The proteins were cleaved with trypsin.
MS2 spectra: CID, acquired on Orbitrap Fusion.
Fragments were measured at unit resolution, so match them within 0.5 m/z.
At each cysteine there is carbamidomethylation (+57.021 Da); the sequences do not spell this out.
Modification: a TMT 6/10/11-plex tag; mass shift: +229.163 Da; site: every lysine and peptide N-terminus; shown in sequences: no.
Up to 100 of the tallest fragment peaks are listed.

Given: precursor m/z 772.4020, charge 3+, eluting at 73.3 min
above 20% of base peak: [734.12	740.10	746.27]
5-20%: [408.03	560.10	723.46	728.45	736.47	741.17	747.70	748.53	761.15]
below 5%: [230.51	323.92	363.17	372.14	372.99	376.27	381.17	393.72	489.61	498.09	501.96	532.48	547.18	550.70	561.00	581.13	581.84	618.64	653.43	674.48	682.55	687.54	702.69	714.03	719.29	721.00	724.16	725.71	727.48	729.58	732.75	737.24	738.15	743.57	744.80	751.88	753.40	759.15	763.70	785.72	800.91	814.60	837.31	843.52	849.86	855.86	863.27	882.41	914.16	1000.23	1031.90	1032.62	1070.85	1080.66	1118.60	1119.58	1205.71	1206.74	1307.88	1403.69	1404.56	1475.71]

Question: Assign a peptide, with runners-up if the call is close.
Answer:
#1 SKS[Phospho]APTSPCDQELK: 0.85
#2 S[Phospho]KSAPTSPCDQELK: 0.10
The site of the modification is ambiguous.

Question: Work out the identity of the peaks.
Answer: y1 (376.27); y4 (746.27); y7 (1118.60); y10 (1403.69); b12(2+) (914.16); y4-H2O (728.45); b3-H3PO4 (743.57); b3-H3PO4(2+) (372.14); b4-H3PO4 (814.60); b4-H3PO4(2+) (408.03); b10-H3PO4(2+) (736.47); p-H3PO4(3+) (740.10); y4-H2O 13C (729.58); y7 13C (1119.58); y10 13C (1404.56)

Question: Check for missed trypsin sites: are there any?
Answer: 1 missed: after K2.

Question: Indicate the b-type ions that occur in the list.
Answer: b12.

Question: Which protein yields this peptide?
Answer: Protein kinase C epsilon type (Prkce, P16054), residues 344 to 357.